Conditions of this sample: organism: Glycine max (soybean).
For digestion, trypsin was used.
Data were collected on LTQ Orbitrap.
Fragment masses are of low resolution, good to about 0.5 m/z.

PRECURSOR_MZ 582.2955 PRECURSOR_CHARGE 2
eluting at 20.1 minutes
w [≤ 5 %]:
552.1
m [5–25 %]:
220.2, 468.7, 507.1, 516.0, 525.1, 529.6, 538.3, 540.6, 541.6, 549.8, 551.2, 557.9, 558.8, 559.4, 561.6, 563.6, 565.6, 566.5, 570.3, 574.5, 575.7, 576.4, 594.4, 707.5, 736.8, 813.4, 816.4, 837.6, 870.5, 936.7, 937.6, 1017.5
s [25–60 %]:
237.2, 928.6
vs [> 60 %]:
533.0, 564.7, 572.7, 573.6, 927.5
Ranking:
* VHNQDLYFK	99%
Formula: C54H78N14O15
Precursor mass error: -0.6 ppm
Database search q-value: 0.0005
Assignments: [(237.2, "b2"), (533.0, "y8 2+"), (570.3, "y4"), (573.6, "p-H2O 2+"), (576.4, "b5-H2O"), (594.4, "b5"), (707.5, "b6"), (813.4, "y6"), (870.5, "b7"), (927.5, "y7"), (928.6, "y7 M+1"), (1017.5, "b8")]